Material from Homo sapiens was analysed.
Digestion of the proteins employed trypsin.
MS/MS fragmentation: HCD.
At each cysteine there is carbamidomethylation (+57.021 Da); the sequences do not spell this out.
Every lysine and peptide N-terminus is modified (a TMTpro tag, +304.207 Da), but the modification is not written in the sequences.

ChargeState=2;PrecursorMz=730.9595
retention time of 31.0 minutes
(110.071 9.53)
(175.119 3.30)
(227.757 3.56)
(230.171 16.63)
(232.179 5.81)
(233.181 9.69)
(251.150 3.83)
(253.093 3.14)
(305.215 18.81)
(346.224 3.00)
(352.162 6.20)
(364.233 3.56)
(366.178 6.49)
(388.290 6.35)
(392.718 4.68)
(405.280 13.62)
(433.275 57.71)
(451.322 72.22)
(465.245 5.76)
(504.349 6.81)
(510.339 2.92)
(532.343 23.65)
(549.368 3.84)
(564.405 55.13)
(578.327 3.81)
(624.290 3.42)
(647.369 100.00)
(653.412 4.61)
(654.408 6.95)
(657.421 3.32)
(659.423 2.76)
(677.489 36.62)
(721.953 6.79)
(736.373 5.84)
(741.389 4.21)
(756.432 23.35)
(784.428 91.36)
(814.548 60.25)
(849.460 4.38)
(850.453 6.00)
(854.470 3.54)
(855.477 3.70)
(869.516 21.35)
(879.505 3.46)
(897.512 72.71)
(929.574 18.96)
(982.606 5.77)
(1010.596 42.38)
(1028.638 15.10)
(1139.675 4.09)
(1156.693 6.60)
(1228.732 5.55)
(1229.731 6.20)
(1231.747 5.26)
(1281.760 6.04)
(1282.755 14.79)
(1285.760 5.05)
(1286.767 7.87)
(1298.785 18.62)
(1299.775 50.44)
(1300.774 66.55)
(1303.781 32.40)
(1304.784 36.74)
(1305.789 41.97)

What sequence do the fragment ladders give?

The precursor ion (m/z 730.9595, charge 2+) has a neutral mass of 1459.904 Da.

We read the y series from the C-terminus, starting from water plus a proton (19.018):
y1 451.322: +432.304 = K(+304.21)
y2 564.405: +113.083 = L/I
y3 677.489: +113.084 = L/I
y4 814.548: +137.059 = H
y5 929.574: +115.026 = D
y6 1028.638: +99.064 = V
Difference between MH+ and the last y ion: 432.27 = Q with the terminal +304.21

b series (read from the N-terminus; start 1.007, a proton):
b1 433.275: +432.268 = Q with the terminal +304.21
b2 532.343: +99.068 = V
b3 647.369: +115.026 = D
b4 784.428: +137.059 = H
b5 897.512: +113.084 = L/I
b6 1010.596: +113.084 = L/I
MH+ minus water minus the last b ion: 432.31 = K(+304.21)

So the match is QVDHLIK, and its mass works out to 1459.901 Da. Caveat: nothing in these steps tells L from I.

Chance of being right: 0.99
Fragment ions: 110.071 immonium H | 251.150 int HL | 253.093 int DH | 305.215 tag ion | 352.162 int VDH | 364.233 int HLI | 366.178 int DHL | 392.718 b4++ | 405.280 a1+ | 433.275 b1+ | 451.322 y1+ | 465.245 int VDHL | 504.349 a2+ | 532.343 b2+ | 564.405 y2+ | 647.369 b3+ | 677.489 y3+ | 721.953 precursor-H2O++ | 756.432 a4+ | 784.428 b4+ | 814.548 y4+ | 869.516 a5+ | 879.505 b5-H2O+ | 897.512 b5+ | 929.574 y5+ | 982.606 a6+ | 1010.596 b6+ | 1028.638 y6+